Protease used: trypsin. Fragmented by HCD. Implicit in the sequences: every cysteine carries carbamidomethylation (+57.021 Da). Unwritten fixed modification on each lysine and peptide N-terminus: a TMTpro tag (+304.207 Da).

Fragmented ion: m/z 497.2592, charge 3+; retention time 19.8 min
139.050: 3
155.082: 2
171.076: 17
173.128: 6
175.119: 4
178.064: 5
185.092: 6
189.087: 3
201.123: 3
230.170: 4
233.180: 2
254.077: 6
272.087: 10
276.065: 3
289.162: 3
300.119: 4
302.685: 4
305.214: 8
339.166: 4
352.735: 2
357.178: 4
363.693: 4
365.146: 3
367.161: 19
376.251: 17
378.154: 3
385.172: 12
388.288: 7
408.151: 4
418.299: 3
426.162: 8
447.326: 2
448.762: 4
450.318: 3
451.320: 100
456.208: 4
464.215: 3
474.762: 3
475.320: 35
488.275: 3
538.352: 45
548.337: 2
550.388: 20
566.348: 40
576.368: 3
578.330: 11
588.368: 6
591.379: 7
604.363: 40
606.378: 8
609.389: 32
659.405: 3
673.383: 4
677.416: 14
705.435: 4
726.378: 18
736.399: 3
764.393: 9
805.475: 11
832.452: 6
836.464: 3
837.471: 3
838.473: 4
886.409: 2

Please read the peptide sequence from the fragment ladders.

At charge 3+, a precursor m/z of 497.2592 gives a neutral mass of 1488.756 Da.

y series, reading in from the C-terminus, initial value water plus a proton (19.018):
y1 451.320: +432.302 = K(+304.21)
y2 566.348: +115.028 = D
y3 726.378: +160.030 = C(+57.02)
y4 886.409: +160.031 = C(+57.02)
From the end of the y ladder to the whole peptide (MH+): 603.35 = possibly L/I + W, after taking off the terminal +304.21

b ions read from the N-terminal end; the starting point is a proton (1.007):
b1 376.251: +375.244 = A with the terminal +304.21
b2 475.320: +99.069 = V
b3 604.363: +129.043 = E
b4 764.393: +160.030 = C(+57.02)
From the last b ion up to MH+ less water: 707.36 = an open gap

The peptide that matches is AVECCDK, with a calculated mass of 1488.756 Da.

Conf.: near certain
Assignments:
276.065 int(CD)
305.214 cleaved tag
363.693 y3^2
376.251 b1
447.326 a2
451.320 y1
475.320 b2
548.337 y2-H2O
566.348 y2
576.368 a3
604.363 b3
726.378 y3
736.399 a4
764.393 b4
886.409 y4